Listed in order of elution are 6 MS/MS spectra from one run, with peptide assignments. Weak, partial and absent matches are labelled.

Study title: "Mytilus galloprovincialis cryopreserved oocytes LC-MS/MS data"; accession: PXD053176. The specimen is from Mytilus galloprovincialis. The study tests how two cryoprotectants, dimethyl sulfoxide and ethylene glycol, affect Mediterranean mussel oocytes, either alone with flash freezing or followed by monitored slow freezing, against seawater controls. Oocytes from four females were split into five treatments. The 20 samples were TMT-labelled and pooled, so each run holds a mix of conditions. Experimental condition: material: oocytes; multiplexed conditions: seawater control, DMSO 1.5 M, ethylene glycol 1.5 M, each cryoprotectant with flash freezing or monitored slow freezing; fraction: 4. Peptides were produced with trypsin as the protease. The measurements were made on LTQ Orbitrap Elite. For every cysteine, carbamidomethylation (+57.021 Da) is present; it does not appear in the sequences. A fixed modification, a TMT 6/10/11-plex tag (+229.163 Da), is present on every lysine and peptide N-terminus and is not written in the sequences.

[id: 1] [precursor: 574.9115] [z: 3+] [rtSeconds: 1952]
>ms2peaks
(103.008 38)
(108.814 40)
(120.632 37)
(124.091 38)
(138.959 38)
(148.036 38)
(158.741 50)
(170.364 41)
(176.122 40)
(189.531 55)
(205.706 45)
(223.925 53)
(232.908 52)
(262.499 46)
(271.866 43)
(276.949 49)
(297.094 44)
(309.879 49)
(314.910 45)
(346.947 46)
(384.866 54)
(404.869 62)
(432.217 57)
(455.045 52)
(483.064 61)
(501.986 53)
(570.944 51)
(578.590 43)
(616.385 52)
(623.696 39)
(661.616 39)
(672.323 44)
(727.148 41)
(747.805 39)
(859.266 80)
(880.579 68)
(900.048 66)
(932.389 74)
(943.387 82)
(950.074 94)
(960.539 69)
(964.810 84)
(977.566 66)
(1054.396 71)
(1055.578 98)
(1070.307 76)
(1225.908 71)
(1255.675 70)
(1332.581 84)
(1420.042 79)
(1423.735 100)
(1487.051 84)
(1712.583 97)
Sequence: none found

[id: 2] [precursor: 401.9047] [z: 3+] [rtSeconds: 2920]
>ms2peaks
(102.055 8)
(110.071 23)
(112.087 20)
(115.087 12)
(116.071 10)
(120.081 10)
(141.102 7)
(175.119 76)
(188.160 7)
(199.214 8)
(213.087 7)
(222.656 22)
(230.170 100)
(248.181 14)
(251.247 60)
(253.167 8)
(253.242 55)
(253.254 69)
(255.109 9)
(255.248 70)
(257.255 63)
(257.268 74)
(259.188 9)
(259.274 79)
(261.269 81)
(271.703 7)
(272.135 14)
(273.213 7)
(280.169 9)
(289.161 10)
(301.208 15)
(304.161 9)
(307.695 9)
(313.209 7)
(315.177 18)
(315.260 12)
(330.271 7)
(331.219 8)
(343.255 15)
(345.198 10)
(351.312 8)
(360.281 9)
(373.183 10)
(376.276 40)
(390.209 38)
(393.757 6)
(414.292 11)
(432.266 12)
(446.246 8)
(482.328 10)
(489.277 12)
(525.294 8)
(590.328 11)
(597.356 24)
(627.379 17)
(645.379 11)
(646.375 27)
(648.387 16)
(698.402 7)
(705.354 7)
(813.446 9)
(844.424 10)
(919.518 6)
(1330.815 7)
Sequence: IRDTVTNR
Confidence in the match: high, 99%
Other possibilities: none in contention
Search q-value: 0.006; Source protein: Asparaginyl-tRNA synthetase (MGAL_10B071494, A0A8B6H8N6); Protein positions: 120-127
Annotation:
175.119	y1
289.161	y2
390.209	y3
489.277	y4
590.328	y5
705.354	y6
343.255	b1
307.695	b3(2+)
272.135	y2-NH3
373.183	y3-NH3
844.424	y7-NH3
482.328	b2-NH3
597.356	b3-NH3
698.402	b4-NH3
315.260	a1
112.087	immonium R-NH3
230.170	intact tag

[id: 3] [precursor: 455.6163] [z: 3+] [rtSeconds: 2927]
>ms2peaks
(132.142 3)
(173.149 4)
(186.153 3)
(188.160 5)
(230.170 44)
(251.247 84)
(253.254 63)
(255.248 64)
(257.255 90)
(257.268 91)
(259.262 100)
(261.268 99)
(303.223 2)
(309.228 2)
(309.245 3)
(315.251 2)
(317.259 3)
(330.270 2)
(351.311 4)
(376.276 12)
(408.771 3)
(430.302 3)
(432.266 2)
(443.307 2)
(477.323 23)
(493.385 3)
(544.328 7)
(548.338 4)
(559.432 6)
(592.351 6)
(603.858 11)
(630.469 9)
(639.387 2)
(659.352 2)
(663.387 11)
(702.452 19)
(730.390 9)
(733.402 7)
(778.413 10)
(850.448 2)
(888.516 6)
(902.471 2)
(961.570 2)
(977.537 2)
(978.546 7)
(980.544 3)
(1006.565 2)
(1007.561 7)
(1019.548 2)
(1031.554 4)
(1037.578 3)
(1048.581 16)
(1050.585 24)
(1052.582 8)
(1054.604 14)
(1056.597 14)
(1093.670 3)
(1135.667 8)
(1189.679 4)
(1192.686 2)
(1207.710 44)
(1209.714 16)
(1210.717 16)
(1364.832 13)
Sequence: no confident match

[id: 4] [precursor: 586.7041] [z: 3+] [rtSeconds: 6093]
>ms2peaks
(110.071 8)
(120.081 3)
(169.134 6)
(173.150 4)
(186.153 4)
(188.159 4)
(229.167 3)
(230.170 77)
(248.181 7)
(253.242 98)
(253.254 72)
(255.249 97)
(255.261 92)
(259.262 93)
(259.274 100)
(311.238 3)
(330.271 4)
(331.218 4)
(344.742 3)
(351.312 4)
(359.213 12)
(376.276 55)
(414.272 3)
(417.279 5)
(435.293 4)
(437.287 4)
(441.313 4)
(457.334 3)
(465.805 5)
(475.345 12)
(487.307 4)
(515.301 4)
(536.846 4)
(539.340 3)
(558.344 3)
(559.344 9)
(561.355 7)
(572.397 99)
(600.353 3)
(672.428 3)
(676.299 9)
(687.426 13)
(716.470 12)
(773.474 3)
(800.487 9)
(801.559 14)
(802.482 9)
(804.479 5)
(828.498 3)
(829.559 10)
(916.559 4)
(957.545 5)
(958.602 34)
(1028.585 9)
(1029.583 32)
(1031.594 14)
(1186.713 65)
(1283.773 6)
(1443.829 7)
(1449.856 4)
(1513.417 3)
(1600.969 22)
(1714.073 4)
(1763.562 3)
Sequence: EKIELDPVK
Confidence in the match: high, 99%
Other possibilities: none in contention
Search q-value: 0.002; Source protein: Small subunit ribosomal protein S7 (MGAL_10B003314, A0A8B6E118); Protein positions: 123-131
Annotation:
376.276	y1
475.345	y2
572.397	y3
687.426	y4
359.213	b1
716.470	b2
829.559	b3
958.602	b4
1186.713	b6
1283.773	b7
457.334	y2-H2O
331.218	a1
801.559	a3
230.170	intact tag

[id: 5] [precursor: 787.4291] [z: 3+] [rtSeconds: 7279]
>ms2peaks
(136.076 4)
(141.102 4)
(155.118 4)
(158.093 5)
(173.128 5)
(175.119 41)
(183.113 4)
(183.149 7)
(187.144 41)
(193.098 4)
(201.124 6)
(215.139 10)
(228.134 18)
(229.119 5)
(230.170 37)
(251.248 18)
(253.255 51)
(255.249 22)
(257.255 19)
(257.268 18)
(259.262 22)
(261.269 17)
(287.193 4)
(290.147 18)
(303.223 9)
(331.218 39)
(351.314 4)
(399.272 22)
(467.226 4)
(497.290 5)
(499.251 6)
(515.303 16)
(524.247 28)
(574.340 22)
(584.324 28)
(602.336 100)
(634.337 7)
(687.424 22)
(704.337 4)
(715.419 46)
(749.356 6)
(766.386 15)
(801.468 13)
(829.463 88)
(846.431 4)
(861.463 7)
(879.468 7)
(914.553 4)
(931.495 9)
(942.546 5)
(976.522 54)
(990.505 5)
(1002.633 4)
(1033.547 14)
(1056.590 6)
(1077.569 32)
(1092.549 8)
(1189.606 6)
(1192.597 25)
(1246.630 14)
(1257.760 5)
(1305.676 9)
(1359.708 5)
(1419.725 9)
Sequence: NKLESLNQELQTVDDR
Confidence in the match: very low, 20%
Other possibilities: IPTPYAQRLASM(ox)QRETPR - very low, 20%; anything else - low, 60%
More than one peptide fits the precursor and some of the fragments.
Annotation, assuming the first:
175.119	y1
290.147	y2
846.431	y7
1257.760	b7
158.093	y1-NH3
399.272	b3-NH3(2+)
230.170	intact tag

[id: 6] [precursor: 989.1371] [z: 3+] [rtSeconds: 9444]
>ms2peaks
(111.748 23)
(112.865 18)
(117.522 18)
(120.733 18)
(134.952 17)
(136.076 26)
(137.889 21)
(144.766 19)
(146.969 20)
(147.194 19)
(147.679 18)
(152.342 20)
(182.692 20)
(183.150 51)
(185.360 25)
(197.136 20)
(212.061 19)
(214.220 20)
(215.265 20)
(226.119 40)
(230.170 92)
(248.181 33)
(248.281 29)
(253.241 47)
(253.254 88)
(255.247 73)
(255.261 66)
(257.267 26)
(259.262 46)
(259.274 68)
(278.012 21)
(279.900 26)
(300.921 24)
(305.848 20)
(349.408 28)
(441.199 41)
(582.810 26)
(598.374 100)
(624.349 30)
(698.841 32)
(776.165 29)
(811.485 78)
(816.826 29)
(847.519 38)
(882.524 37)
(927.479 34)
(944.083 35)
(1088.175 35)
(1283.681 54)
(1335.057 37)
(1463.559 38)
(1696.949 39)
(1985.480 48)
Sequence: none found